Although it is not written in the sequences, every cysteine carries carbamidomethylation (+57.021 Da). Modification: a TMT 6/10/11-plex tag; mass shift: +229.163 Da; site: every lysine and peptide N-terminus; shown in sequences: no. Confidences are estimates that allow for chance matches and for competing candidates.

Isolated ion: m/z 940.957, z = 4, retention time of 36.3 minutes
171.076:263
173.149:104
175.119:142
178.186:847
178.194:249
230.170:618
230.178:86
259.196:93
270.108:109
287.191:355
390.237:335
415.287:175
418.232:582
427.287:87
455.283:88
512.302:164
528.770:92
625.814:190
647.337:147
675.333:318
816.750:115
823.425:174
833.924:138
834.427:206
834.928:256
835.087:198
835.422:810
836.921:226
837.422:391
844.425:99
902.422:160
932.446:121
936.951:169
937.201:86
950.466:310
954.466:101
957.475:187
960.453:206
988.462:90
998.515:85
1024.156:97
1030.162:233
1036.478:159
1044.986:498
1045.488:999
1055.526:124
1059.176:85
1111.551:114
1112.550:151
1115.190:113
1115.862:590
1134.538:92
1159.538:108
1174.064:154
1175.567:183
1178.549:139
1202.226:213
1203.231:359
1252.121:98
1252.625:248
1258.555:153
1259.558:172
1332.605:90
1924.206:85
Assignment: GMP[Oxidation]GSP[Oxidation]GGPGSDGKP[Oxidation]GPP[Oxidation]GSQGESGRP[Oxidation]GPP[Oxidation]GPSGPR, 0.30
Measured neutral mass: 3759.799 Da
Annotation:
171.076:263 (unknown)
173.149:104 (unknown)
175.119:142 (y1+)
178.186:847 (unknown)
178.194:249 (unknown)
230.170:618 (cleaved tag)
230.178:86 (unknown)
259.196:93 (a1+)
270.108:109 (unknown)
287.191:355 (b1+)
390.237:335 (a2+)
415.287:175 (unknown)
418.232:582 (b2+)
427.287:87 (unknown)
455.283:88 (unknown)
512.302:164 (unknown)
528.770:92 (unknown)
625.814:190 (y13++)
647.337:147 (a5+)
675.333:318 (b5+)
816.750:115 (unknown)
823.425:174 (unknown)
833.924:138 (unknown)
834.427:206 (unknown)
834.928:256 (unknown)
835.087:198 (y24+++)
835.422:810 (unknown)
836.921:226 (b14++)
837.422:391 (y9+)
844.425:99 (unknown)
902.422:160 (b8+)
932.446:121 (unknown)
936.951:169 (unknown)
937.201:86 (unknown)
950.466:310 (y10+)
954.466:101 (unknown)
957.475:187 (unknown)
960.453:206 (unknown)
988.462:90 (y21++)
998.515:85 (unknown)
1024.156:97 (unknown)
1030.162:233 (unknown)
1036.478:159 (y22-NH3++)
1044.986:498 (y22++)
1045.488:999 (y22++ isotope)
1055.526:124 (unknown)
1059.176:85 (unknown)
1111.551:114 (unknown)
1112.550:151 (unknown)
1115.190:113 (y34+++)
1115.862:590 (b32+++)
1134.538:92 (unknown)
1159.538:108 (unknown)
1174.064:154 (unknown)
1175.567:183 (unknown)
1178.549:139 (unknown)
1202.226:213 (unknown)
1203.231:359 (unknown)
1252.121:98 (y24++)
1252.625:248 (y24++ isotope)
1258.555:153 (b12+)
1259.558:172 (b12+ isotope)
1332.605:90 (unknown)
1924.206:85 (unknown)

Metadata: Origin (species): Homo sapiens. Protease for the digest: trypsin. Instrument: Q Exactive, HCD.